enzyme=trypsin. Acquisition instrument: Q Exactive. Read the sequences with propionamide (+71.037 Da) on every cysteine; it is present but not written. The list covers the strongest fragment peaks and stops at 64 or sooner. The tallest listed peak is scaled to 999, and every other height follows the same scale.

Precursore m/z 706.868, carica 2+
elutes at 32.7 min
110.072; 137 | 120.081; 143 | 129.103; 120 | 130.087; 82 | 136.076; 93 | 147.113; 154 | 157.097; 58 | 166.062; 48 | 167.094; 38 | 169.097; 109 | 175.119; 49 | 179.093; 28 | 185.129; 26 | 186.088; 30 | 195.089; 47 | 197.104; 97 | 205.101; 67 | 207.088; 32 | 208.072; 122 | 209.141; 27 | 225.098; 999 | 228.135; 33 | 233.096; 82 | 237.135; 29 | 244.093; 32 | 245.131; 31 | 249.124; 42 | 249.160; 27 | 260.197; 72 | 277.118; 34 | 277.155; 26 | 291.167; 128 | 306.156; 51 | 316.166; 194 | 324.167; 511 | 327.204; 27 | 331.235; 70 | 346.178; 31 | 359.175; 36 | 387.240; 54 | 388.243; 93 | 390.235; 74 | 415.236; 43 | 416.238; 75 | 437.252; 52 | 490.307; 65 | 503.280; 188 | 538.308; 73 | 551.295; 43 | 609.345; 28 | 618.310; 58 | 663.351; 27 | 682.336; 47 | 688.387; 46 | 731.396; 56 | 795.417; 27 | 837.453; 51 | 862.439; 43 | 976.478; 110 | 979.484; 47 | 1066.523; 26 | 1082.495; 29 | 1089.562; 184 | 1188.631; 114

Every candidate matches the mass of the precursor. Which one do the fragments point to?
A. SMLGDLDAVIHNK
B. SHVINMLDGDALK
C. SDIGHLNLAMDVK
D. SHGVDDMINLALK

SHVINMLDGDALK, choice B. The b and y ions that match come to 2 for A, 18 for B, 2 for C and 7 for D.

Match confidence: very strong
Identified fragments:
Imm-H	110.072
y1-H2O	129.103
y1-NH3	130.087
y1	147.113
AL internal	185.129
a2	197.104
b2-H2O	207.088
HV-CO internal	209.141
b2	225.098
IN internal	228.135
HV internal	237.135
GDA internal	244.093
ML internal	245.131
y2	260.197
b3-H2O	306.156
b3	324.167
VIN internal	327.204
y3	331.235
INM internal	359.175
b4	437.252
y5	503.280
b5	551.295
y6	618.310
y12^2	663.351
b6	682.336
y7	731.396
b7	795.417
y8	862.439
y9	976.478
b10	1082.495
y10	1089.562
y11	1188.631